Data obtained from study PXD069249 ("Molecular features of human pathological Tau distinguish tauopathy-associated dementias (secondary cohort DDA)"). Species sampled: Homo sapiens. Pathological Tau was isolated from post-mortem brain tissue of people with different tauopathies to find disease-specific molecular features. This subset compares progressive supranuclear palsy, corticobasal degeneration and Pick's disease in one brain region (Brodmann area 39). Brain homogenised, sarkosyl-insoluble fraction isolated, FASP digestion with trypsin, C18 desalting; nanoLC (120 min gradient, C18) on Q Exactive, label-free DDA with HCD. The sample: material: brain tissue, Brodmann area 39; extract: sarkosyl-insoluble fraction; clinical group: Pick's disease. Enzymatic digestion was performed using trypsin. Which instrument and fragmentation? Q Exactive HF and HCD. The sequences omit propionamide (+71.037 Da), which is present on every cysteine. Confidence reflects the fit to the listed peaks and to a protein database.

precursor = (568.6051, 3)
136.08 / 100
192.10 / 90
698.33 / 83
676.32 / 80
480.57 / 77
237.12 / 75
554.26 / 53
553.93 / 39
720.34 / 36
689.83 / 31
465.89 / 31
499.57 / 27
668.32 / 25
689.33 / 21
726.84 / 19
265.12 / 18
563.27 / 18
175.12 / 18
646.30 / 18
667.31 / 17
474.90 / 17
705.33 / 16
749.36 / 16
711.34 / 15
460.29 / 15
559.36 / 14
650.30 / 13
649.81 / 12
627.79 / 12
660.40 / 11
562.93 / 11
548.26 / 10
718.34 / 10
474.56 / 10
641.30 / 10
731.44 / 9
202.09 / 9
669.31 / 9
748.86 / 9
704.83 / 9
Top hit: YTPEEIAMATVTALR, carrying a calcium ion in place of two protons (+37.947 Da) at an undetermined site
Confidence in the match: 0.40
Precursor neutral mass: 1702.793 Da
Peak assignments:
136.08 / 100 "immonium Y"
192.10 / 90 "unknown"
698.33 / 83 "unknown"
676.32 / 80 "unknown"
480.57 / 77 "y(13)+++"
237.12 / 75 "a(2)"
554.26 / 53 "unknown"
553.93 / 39 "unknown"
720.34 / 36 "y(13)++"
689.83 / 31 "unknown"
465.89 / 31 "unknown"
499.57 / 27 "unknown"
668.32 / 25 "unknown"
689.33 / 21 "unknown"
726.84 / 19 "unknown"
265.12 / 18 "b(2)"
563.27 / 18 "prec-NH3+++ isotope"
175.12 / 18 "y(1)"
646.30 / 18 "unknown"
667.31 / 17 "unknown"
474.90 / 17 "unknown"
705.33 / 16 "unknown"
749.36 / 16 "unknown"
711.34 / 15 "y(13)-H2O++"
460.29 / 15 "y(4)"
559.36 / 14 "y(5)"
650.30 / 13 "unknown"
649.81 / 12 "unknown"
627.79 / 12 "unknown"
660.40 / 11 "y(6)"
562.93 / 11 "prec-NH3+++"
548.26 / 10 "unknown"
718.34 / 10 "unknown"
474.56 / 10 "unknown"
641.30 / 10 "unknown"
731.44 / 9 "y(7)"
202.09 / 9 "unknown"
669.31 / 9 "unknown"
748.86 / 9 "unknown"
704.83 / 9 "unknown"